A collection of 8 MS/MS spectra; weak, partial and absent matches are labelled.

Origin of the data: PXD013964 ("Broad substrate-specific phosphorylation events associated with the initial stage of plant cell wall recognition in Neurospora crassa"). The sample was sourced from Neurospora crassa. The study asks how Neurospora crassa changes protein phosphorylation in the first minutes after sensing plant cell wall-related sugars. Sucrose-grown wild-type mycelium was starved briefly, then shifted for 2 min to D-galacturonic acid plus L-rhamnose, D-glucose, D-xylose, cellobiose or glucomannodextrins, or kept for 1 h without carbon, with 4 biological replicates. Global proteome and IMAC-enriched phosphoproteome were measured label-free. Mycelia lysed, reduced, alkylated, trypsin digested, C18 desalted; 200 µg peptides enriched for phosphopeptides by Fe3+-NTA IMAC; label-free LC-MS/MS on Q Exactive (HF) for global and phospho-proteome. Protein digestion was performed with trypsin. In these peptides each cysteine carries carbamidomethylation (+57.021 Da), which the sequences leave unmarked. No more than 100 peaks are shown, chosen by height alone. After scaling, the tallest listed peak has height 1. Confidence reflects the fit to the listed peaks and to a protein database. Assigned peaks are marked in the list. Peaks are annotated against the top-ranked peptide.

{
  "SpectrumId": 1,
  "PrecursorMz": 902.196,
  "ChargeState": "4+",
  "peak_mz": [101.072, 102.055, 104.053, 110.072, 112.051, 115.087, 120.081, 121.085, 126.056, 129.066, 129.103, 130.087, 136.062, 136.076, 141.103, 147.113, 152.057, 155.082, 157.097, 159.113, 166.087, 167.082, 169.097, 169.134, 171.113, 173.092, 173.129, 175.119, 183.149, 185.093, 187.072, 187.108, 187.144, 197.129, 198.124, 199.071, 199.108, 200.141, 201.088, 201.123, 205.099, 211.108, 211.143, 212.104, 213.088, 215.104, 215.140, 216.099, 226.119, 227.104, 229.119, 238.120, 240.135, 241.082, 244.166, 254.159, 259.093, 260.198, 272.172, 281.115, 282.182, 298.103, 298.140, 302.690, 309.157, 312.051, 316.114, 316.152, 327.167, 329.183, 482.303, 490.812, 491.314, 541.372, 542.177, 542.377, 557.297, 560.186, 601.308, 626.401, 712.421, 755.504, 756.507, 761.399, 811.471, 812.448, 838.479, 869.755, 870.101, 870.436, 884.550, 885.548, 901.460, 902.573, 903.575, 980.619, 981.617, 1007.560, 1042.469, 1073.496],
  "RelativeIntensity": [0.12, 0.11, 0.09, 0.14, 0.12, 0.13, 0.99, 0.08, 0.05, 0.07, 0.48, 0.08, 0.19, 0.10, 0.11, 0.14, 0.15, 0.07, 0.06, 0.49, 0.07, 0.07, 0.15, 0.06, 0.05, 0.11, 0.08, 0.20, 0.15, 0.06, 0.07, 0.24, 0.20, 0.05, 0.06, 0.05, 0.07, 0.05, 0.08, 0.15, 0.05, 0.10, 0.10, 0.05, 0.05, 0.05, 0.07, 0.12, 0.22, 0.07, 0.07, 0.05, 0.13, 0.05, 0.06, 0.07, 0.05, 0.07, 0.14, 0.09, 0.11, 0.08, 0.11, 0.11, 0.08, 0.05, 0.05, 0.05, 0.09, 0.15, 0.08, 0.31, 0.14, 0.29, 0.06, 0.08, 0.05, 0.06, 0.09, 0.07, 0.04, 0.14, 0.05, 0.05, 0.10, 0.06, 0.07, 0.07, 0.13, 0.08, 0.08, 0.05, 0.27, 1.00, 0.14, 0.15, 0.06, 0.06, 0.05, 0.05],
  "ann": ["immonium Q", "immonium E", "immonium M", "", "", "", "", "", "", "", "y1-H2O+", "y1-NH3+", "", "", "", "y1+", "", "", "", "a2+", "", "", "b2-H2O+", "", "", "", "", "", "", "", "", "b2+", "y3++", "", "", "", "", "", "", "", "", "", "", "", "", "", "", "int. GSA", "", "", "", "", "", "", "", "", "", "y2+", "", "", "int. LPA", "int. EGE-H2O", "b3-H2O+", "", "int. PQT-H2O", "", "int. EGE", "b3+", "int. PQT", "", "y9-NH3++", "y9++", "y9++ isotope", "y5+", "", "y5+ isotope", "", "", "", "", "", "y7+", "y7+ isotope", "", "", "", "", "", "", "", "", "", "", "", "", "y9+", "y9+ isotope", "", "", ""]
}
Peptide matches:
#1 SVEGEEDIVDVT[Phospho]MGNTGSAKPTASPAPQTLPALLK isolated at M+2 (confidence 35%)
#2 SVEGEEDIVDVTMGNTGSAKPTAS[Phospho]PAPQTLPALLK isolated at M+2 (confidence 20%)
#3 SVEGEEDIVDVTMGNTGS[Phospho]AKPTASPAPQTLPALLK isolated at M+2 (confidence 15%)
#4 SVEGEEDIVDVTMGNT[Phospho]GSAKPTASPAPQTLPALLK isolated at M+2 (confidence 15%)
Too few site-determining ions to place the modification firmly.

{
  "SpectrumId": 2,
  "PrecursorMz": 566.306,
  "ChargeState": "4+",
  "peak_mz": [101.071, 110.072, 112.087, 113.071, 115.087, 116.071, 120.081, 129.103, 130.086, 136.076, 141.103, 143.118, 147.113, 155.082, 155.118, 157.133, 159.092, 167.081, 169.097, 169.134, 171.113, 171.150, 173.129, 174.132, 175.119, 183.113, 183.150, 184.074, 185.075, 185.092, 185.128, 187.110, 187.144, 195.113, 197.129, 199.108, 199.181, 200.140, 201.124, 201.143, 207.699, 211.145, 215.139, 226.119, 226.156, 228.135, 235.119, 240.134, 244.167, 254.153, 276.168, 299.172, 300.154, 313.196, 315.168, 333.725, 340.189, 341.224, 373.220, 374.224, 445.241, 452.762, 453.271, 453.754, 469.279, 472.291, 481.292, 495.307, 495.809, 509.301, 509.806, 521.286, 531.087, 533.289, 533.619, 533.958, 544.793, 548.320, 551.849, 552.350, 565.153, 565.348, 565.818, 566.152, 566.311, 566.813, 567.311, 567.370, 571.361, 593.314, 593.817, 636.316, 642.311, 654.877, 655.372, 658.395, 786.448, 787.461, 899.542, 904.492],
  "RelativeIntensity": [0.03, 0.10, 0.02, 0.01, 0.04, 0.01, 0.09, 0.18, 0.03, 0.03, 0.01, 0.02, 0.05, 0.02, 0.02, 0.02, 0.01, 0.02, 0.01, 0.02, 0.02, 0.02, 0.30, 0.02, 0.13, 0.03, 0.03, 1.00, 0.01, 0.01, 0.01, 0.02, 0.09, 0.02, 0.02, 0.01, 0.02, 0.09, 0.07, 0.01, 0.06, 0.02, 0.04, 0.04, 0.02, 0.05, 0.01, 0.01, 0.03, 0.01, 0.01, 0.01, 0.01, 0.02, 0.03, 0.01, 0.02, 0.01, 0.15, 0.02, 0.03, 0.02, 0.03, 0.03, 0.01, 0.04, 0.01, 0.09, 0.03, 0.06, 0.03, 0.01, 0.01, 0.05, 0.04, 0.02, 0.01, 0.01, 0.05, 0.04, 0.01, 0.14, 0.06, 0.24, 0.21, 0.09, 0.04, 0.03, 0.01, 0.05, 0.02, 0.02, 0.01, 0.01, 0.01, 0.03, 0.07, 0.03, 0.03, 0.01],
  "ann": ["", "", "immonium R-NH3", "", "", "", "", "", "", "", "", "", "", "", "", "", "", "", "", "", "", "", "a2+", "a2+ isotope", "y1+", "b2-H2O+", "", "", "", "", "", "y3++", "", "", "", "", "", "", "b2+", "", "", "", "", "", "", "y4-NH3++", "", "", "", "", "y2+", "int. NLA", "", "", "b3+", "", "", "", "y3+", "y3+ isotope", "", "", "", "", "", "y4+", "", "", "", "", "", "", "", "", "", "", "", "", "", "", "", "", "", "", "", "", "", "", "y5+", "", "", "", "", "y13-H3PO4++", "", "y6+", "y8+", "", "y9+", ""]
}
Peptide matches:
#1 SLNLADLKS[Phospho]PDKLGASVVPTR isolated at M+1 (confidence 99%)
Calculated mass: 2260.1828 Da
Cleavages seen: 10 of 20
Order not fixed by the main ion series: S1-L2, L4-K12, G14-A15

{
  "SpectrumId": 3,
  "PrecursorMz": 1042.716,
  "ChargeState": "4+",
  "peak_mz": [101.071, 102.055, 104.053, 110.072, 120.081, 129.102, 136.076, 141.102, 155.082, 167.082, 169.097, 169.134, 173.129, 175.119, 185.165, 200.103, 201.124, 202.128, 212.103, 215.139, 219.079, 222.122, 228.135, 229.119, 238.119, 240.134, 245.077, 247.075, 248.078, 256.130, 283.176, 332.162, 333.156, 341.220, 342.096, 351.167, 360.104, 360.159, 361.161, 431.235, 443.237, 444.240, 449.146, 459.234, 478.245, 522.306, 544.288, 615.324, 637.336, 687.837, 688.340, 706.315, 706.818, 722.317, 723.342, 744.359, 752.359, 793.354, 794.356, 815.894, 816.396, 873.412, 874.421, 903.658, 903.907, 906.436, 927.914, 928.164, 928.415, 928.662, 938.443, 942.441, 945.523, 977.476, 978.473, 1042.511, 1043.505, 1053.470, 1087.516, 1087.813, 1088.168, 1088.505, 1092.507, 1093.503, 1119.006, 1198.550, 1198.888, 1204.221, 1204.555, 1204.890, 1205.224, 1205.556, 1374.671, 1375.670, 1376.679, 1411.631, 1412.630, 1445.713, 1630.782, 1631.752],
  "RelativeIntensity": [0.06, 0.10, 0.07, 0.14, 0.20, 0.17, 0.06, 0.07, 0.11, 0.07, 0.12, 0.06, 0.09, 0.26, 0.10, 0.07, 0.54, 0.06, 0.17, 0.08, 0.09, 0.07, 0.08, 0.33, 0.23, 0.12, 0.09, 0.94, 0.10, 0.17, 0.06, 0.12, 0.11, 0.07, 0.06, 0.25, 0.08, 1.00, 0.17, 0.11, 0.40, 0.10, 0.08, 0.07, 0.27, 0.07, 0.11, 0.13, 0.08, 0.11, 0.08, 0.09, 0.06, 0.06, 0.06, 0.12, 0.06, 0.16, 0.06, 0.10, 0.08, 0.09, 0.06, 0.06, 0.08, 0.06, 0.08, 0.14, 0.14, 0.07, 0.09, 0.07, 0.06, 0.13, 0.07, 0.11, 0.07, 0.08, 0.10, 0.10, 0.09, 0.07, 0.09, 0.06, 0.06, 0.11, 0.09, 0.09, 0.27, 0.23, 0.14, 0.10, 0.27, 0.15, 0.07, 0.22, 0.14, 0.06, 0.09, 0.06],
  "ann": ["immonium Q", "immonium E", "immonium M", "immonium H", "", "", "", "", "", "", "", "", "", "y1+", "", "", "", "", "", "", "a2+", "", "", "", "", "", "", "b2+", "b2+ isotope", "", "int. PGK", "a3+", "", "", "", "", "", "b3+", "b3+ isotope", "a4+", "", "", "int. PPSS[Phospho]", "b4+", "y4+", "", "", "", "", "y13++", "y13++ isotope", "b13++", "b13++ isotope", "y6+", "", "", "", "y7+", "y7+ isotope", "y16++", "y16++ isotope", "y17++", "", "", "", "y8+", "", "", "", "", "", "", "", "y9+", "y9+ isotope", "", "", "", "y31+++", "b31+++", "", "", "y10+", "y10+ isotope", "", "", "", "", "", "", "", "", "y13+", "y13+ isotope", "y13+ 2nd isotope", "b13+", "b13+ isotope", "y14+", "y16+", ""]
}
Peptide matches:
#1 MDIVPPSS[Phospho]PPRPGQVDDADTEHDGQAPGKDAIAEDTAMR isolated at M+1 (confidence 75%)
#2 MDIVPPS[Phospho]SPPRPGQVDDADTEHDGQAPGKDAIAEDTAMR isolated at M+1 (confidence 10%)
Too few site-determining ions to place the modification firmly.

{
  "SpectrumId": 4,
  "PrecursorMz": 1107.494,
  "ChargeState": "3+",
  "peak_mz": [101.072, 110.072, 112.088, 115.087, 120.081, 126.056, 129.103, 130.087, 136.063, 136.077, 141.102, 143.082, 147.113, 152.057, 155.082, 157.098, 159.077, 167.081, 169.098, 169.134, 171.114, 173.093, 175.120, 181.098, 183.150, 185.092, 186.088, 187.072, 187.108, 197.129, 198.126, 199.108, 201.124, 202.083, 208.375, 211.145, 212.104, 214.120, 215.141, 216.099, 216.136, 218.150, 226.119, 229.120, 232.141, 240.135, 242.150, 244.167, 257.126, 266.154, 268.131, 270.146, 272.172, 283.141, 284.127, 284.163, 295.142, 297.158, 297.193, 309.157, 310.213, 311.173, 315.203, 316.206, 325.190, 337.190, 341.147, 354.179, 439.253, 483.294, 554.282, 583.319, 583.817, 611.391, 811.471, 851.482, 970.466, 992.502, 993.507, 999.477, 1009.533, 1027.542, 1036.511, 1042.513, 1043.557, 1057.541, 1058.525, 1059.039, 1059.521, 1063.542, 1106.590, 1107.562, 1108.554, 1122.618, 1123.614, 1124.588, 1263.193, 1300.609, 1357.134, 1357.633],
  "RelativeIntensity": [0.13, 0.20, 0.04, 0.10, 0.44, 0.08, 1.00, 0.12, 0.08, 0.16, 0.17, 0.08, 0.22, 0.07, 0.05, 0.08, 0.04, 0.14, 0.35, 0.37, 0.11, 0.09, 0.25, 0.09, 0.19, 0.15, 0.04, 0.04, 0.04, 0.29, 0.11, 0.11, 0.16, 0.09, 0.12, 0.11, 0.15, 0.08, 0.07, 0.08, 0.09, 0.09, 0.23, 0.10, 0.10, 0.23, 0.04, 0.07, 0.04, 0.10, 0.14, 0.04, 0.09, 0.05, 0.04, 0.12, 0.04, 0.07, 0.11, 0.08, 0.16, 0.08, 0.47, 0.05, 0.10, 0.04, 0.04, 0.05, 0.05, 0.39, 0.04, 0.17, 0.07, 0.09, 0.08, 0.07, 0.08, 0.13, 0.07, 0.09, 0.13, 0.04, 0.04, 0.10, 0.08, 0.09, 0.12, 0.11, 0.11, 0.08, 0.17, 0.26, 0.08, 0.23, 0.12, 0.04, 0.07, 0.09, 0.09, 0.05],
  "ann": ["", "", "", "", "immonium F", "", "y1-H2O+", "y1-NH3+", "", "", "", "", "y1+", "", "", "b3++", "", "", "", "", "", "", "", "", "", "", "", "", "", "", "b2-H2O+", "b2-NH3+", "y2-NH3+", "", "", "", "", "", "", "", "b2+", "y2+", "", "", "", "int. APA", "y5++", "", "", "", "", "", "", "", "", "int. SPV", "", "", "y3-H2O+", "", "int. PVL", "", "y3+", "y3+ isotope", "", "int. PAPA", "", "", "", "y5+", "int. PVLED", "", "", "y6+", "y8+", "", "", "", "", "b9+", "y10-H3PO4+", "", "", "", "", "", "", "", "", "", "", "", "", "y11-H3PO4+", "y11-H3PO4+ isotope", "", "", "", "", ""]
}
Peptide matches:
#1 KSPVLEDDDFES[Phospho]DADDKILS[Phospho]EAEKPAPAK isolated at M+1 (confidence 90%)
Calculated mass: 3318.4470 Da
Cleavages seen: 9 of 28
Order not fixed by the main ion series: K1-S2, V4-D9, F10-E21, A22-E23, P25-A26

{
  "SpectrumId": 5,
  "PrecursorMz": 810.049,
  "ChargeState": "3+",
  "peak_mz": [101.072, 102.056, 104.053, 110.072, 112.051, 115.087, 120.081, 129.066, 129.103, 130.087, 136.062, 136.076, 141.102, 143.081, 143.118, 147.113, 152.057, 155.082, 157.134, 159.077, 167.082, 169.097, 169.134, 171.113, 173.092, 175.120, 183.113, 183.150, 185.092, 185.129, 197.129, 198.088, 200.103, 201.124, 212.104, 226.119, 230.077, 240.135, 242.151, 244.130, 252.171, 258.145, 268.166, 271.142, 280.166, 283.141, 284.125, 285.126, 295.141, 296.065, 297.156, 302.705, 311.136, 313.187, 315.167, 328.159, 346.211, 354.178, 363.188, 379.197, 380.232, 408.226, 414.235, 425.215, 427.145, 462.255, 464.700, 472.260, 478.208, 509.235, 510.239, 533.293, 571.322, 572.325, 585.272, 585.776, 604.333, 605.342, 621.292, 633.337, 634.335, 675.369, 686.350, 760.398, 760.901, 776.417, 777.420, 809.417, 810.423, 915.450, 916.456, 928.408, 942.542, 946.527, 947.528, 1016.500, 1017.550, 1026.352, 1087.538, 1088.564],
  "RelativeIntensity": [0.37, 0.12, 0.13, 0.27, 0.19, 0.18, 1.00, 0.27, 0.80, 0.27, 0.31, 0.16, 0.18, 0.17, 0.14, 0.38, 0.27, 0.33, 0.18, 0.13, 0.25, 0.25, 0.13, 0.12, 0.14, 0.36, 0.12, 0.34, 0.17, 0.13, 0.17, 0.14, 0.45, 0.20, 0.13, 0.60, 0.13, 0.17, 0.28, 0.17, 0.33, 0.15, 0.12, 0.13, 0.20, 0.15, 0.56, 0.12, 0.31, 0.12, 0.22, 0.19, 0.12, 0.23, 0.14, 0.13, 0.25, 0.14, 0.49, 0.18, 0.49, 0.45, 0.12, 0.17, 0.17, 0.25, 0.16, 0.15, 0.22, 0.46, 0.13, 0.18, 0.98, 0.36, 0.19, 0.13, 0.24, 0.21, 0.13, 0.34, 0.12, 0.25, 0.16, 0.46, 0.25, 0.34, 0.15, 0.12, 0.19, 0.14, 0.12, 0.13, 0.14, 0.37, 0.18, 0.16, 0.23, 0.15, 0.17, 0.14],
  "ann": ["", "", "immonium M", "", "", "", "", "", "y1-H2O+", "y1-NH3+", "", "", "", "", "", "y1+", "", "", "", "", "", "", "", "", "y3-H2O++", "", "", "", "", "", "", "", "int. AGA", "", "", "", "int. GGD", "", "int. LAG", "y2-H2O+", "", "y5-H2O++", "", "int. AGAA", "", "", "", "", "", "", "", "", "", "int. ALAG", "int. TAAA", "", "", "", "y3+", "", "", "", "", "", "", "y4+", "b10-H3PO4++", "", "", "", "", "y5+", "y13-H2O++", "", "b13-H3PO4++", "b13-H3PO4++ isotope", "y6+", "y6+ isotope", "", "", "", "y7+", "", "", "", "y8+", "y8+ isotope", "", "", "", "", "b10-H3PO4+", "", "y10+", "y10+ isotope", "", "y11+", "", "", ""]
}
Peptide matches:
#1 S[Phospho]MSPSRGGDALAGAAAGITAAAVTDK isolated at M+2 (confidence 40%)
#2 SMS[Phospho]PSRGGDALAGAAAGITAAAVTDK isolated at M+2 (confidence 40%)
#3 SMSPS[Phospho]RGGDALAGAAAGITAAAVTDK isolated at M+2 (confidence 10%)
Too few site-determining ions to place the modification firmly.

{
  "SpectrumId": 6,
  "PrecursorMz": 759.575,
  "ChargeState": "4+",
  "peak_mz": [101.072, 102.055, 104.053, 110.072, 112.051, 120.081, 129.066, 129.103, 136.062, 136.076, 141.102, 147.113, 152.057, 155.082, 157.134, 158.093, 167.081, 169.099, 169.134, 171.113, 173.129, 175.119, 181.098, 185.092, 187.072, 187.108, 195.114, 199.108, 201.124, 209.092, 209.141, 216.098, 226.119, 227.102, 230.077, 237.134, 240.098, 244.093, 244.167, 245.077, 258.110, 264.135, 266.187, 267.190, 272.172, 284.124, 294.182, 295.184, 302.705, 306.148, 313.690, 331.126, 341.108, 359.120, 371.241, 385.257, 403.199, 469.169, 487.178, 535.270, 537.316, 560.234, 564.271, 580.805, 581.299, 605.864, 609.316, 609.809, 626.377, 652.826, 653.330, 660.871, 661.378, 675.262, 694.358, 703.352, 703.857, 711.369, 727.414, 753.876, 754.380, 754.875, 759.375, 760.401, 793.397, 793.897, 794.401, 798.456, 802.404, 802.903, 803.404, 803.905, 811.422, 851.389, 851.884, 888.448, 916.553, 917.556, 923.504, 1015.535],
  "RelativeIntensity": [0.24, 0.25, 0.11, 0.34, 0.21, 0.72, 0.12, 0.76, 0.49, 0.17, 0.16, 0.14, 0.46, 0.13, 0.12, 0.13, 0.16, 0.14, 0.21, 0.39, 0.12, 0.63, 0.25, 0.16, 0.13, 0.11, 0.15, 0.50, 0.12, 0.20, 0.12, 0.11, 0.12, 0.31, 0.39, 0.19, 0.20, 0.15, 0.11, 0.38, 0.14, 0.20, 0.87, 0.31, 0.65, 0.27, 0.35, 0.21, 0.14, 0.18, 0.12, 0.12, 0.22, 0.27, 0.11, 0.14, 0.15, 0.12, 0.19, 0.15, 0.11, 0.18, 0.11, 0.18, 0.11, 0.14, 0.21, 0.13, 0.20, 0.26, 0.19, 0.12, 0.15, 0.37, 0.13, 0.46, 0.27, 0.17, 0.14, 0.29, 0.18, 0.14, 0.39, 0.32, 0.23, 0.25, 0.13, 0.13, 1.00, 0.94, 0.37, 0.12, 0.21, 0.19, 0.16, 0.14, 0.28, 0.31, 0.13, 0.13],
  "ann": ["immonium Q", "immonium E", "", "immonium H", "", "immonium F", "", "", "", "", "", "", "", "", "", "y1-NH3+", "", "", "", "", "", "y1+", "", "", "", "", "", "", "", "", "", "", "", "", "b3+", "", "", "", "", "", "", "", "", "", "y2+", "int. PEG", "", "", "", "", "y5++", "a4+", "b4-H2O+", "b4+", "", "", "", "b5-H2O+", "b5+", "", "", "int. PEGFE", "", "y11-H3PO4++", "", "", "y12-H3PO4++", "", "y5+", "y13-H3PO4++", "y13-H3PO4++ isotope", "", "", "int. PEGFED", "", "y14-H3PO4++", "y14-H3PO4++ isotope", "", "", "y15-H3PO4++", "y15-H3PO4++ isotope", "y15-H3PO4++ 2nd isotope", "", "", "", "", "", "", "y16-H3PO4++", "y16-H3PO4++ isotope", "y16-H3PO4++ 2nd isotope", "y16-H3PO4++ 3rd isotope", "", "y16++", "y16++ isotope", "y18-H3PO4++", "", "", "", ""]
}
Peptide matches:
#1 GGDEQPEGFEDATPTTSGPSSGHS[Phospho]PTRPR isolated at M+1 (confidence 40%)
#2 GGDEQPEGFEDATPTTSGPS[Phospho]SGHSPTRPR isolated at M+1 (confidence 35%)
#3 GGDEQPEGFEDATPTTSGPSS[Phospho]GHSPTRPR isolated at M+1 (confidence 15%)
#4 GGDEQPEGFEDATPTTS[Phospho]GPSSGHSPTRPR isolated at M+1 (confidence 5%)
Too few site-determining ions to place the modification firmly.

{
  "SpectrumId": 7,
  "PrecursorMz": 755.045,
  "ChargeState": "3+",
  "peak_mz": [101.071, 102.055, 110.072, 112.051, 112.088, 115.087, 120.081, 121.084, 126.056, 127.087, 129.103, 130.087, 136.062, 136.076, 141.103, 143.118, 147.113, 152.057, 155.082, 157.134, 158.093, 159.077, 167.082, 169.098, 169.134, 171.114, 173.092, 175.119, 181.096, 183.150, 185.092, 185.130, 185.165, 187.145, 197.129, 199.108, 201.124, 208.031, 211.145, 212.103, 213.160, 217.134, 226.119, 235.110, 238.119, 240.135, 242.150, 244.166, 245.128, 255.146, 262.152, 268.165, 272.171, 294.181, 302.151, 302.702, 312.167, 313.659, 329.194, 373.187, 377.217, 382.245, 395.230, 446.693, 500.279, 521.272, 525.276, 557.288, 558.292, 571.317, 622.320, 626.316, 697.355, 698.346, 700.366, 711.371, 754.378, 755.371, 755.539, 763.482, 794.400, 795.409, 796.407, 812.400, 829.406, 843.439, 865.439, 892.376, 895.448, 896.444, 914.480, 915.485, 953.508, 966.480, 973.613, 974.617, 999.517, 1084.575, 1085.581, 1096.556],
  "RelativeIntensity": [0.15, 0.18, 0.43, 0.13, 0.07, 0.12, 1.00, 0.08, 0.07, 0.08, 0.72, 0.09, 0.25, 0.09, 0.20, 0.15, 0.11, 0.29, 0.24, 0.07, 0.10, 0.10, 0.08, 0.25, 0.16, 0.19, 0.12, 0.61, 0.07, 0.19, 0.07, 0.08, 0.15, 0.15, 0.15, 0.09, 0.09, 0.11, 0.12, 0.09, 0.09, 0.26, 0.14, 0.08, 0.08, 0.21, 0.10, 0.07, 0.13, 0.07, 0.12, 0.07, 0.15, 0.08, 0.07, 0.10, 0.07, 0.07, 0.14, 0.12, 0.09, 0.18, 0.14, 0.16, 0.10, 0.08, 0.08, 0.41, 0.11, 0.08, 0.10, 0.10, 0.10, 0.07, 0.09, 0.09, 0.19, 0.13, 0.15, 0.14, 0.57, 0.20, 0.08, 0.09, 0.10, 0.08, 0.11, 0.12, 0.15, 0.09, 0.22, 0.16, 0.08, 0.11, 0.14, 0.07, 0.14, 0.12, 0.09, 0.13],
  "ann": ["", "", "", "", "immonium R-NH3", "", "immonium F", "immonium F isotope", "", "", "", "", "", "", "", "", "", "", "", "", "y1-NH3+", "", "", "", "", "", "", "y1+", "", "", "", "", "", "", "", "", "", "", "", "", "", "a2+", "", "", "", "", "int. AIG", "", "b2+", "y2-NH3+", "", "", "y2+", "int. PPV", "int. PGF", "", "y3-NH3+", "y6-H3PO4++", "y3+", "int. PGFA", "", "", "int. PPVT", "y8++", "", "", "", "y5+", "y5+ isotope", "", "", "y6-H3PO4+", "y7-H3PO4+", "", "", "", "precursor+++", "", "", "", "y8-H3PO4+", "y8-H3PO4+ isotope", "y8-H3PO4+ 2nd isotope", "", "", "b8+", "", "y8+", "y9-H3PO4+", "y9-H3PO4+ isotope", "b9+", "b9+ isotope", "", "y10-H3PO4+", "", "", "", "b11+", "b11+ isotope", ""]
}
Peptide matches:
#1 FPPVTPGFAIGLATPAS[Phospho]PMGPR isolated at M+2 (confidence 99%)
Calculated mass: 2260.1116 Da
Cleavages seen: 9 of 21
Order not fixed by the main ion series: F1-P2, P3-F8, I10-G11, L12-T14, P15-S17, P18-M19

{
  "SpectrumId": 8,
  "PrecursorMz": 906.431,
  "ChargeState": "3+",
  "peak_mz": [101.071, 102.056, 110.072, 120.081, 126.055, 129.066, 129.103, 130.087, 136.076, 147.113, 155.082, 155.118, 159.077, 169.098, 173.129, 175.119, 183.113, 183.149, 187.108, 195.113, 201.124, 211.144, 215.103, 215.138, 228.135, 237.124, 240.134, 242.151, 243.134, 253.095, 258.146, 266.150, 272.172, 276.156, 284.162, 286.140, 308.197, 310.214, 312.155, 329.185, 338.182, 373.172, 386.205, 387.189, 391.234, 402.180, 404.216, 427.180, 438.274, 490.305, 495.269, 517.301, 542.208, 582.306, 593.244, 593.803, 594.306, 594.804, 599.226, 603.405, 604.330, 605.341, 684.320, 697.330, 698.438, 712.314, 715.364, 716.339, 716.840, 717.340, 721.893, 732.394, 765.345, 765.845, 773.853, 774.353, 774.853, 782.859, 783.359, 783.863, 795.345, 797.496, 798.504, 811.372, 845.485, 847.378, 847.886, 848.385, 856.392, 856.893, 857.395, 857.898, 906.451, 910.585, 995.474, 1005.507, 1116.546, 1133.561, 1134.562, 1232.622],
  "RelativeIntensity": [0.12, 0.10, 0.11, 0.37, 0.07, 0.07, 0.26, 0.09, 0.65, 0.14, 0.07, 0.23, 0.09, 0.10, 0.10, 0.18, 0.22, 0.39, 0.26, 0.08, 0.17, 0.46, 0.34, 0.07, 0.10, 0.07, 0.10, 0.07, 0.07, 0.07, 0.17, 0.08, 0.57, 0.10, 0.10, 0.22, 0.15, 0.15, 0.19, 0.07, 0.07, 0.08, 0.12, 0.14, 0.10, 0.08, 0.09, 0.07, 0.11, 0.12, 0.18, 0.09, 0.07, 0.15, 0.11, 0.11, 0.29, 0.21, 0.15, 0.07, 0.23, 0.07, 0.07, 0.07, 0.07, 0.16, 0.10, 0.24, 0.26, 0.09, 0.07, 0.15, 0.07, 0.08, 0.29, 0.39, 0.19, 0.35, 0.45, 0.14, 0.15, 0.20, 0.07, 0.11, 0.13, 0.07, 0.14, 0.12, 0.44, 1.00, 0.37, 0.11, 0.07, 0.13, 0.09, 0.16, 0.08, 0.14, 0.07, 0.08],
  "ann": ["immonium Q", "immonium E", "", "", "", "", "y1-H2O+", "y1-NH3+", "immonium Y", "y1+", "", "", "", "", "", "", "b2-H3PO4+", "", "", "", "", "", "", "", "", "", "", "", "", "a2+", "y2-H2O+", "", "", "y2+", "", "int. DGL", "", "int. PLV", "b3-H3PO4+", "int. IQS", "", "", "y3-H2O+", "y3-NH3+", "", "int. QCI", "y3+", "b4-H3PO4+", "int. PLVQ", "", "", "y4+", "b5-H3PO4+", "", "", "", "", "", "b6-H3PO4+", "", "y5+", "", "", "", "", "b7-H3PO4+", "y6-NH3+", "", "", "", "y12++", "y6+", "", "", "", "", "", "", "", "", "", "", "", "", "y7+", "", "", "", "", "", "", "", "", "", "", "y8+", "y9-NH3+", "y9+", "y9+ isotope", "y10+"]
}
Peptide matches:
#1 S[Phospho]LEDDGLTVTYPLVQCIQSLQEK isolated at M+1 (confidence 65%)
#2 SLEDDGLTVT[Phospho]YPLVQCIQSLQEK isolated at M+1 (confidence 20%)
#3 SLEDDGLT[Phospho]VTYPLVQCIQSLQEK isolated at M+1 (confidence 10%)
#4 SLEDDGLTVTY[Phospho]PLVQCIQSLQEK isolated at M+1 (confidence 5%)
Too few site-determining ions to place the modification firmly.